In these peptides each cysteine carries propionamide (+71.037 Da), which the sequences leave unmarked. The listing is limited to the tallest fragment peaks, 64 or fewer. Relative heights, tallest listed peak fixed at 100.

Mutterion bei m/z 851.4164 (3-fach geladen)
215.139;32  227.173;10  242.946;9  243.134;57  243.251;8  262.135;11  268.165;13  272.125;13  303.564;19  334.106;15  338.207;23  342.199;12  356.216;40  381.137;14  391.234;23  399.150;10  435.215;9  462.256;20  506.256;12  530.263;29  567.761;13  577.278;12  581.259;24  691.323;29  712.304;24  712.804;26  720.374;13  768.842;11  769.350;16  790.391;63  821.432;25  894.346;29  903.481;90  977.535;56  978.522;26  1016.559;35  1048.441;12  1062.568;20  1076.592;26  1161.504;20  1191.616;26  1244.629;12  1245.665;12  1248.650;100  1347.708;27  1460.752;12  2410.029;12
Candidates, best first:
1. ADM(ox)ESSKEPGLFDLIIVNDSLDK [firm, 99%]
Explained intensity: 43%
Cleavages seen: 12 of 22
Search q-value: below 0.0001
Source protein: Guanylate kinase (GUK1, P46195)
Residues: 154-176
Observed mass: 2551.227 Da
Order not fixed by the main ion series: A1-M3, E4-E8, P9-G10, F12-D13, S20-L21, D22-K23
Explained peaks: 262.135 y2 +DK, 462.256 y4 +SL, 577.278 y5 +D, 691.323 y6 +N, 790.391 y7 +V, 903.481 y8 +I, 1016.559 y9 +I, 334.106 b3 +ADM(ox), 894.346 b8, 1048.441 b10 +PG, 1161.504 b11 +L, 581.259 b11++, 712.304 b13++ +FD, 768.842 b14++ +L, 821.432 y15-NH3++, 399.150 b4-CH4SO, 268.165 PGL internal, 342.199 DLI internal, 712.804 b13++ iso1, 769.350 b14++ iso1
Another precursor seems to contribute: EILVGDVGVTITDPFK (2+, m/z 851.97): 243.134 b2, 356.216 b3, 391.234 y3, 506.256 y4, 1076.592 y10, 1191.616 y11, 1248.650 y12, 1347.708 y13

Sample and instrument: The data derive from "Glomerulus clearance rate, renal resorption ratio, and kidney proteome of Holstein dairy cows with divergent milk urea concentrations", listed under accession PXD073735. Derived from Bos taurus. Sample details: strain: German Holstein; material: kidney cortex and medulla; medium: total mixed ration, 15% crude protein. Cleaved with trypsin. Tandem mass spectra were obtained on Q Exactive HF.